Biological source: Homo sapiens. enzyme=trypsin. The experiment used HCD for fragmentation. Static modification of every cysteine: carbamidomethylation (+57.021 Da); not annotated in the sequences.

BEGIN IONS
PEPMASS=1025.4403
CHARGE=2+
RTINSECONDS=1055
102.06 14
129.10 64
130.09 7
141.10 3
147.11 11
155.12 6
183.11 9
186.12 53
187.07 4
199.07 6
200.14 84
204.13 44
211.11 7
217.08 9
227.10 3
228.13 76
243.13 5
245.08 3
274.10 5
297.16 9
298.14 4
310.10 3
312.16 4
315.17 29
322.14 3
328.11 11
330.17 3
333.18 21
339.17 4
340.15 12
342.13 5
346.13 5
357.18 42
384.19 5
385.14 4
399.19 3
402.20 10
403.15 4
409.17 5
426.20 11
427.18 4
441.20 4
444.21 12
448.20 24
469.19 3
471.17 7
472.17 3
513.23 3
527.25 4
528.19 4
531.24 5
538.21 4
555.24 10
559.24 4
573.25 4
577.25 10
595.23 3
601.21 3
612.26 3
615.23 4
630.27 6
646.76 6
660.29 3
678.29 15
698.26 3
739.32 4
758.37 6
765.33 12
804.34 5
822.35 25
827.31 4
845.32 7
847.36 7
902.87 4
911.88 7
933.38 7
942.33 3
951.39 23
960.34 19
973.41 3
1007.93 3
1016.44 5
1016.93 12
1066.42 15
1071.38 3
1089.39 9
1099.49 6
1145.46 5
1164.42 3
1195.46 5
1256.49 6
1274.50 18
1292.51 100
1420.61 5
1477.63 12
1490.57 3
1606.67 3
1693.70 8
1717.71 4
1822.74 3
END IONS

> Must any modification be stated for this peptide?
Nope.

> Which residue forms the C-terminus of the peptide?
K = lysine.

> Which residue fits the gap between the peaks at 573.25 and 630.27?
The two peaks differ by 57.02; this matches glycine (G), residue mass 57.02.

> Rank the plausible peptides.
NLESEGKPEDEGSTEDEGK
Match confidence: very strong

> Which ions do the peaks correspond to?
- 102.06: immonium E
- 129.10: y1-H2O
- 130.09: y1-NH3
- 147.11: y1
- 186.12: y2-H2O
- 187.07: int. EG
- 199.07: int. ES-H2O
- 200.14: a2
- 204.13: y2
- 211.11: b2-NH3
- 217.08: int. ES
- 227.10: int. PE
- 228.13: b2
- 243.13: int. LE
- 245.08: int. ED
- 274.10: int. SEG
- 312.16: int. LES-H2O
- 315.17: y3-H2O
- 328.11: int. ESE-H2O
- 330.17: int. LES
- 333.18: y3
- 339.17: b3-H2O
- 340.15: b3-NH3
- 342.13: int. PED
- 346.13: int. ESE
- 357.18: b3
- 402.20: int. SEGK
- 403.15: int. ESEG
- 426.20: b4-H2O
- 427.18: b4-NH3
- 444.21: b4
- 448.20: y4
- 471.17: int. PEDE
- 528.19: int. PEDEG
- 555.24: b5-H2O
- 559.24: y5-H2O
- 573.25: b5
- 577.25: y5
- 612.26: b6-H2O
- 615.23: int. PEDEGS
- 630.27: b6
- 646.76: y12++
- 660.29: y6-H2O
- 678.29: y6
- 739.32: y14++
- 758.37: b7
- 765.33: y7
- 804.34: y8-H2O
- 822.35: y8
- 847.36: y16++
- 902.87: y17-H2O++
- 911.88: y17++
- 933.38: y9-H2O
- 951.39: y9
- 1016.44: prec-H2O++
- 1016.93: prec-NH3++
- 1066.42: y10
- 1099.49: b10
- 1195.46: y11
- 1274.50: y12-H2O
- 1292.51: y12
- 1420.61: y13
- 1477.63: y14
- 1606.67: y15
- 1693.70: y16
- 1717.71: b16
- 1822.74: y17

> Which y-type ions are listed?
y1, y2, y3, y4, y5, y6, y7, y8, y9, y10, y11, y12, y13, y14, y15, y16 and y17.

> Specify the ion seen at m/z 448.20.
m/z 448.20 is y4: the last 4 residues (DEGK), charge 1+.